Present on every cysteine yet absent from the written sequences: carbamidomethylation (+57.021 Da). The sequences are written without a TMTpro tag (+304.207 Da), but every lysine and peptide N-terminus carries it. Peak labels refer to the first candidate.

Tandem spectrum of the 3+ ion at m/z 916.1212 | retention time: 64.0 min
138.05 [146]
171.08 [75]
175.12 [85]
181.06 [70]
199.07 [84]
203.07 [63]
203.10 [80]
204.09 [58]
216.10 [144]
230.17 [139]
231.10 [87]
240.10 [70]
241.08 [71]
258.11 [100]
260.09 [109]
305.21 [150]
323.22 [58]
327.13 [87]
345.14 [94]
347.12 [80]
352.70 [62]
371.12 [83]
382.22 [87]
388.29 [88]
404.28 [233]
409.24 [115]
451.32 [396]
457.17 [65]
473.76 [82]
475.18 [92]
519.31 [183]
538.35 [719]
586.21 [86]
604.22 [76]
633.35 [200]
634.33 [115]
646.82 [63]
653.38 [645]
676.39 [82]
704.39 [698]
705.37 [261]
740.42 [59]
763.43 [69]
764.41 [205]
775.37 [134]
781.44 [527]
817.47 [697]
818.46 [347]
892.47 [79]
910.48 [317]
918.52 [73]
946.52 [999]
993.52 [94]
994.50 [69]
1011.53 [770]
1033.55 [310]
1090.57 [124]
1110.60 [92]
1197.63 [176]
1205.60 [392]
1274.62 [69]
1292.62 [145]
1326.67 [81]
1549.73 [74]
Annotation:
int. N[Deamidated]S 203.07
int. TE-28 203.10
int. SQ 216.10
int. TE 231.10
int. QE-18 240.10
int. QE 258.11
int. SGN[Deamidated] 260.09
whole tag 305.21
int. SQE-18 327.13
int. SQE 345.14
int. SGN[Deamidated]S 347.12
y(4)-18^2+ 382.22
b(1) 404.28
y(1) 451.32
b(2) 519.31
y(2) 538.35
b(3) 633.35
y(3) 653.38
a(4) 676.39
b(4) 704.39
y(4)-18 763.43
y(4)-17 764.41
y(4) 781.44
b(5) 817.47
y(5)-18 892.47
y(5) 910.48
a(6) 918.52
b(6) 946.52
y(6)-18 993.52
y(6)-17 994.50
y(6) 1011.53
b(7) 1033.55
b(8) 1090.57
y(7) 1110.60
y(8) 1197.63
b(9) 1205.60
b(10)-18 1274.62
b(10) 1292.62
y(9) 1326.67
b(12) 1549.73
Match: VDNALQ[Deamidated]SGN[Deamidated]SQESVTEQDSK
How sure: 99%
Not ruled out: none
PTMs: deamidation on Q6 and deamidation on N9
Chemical formula: C100[13C]14H186N26[15N]4O47
Precursor error: -0.7 ppm
Share of listed intensity explained: 79%
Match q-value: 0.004

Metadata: Species sampled: Homo sapiens. The enzyme used for digestion was trypsin. The peptide ions were fragmented by HCD; the mass spectrometer was Orbitrap Exploris 480.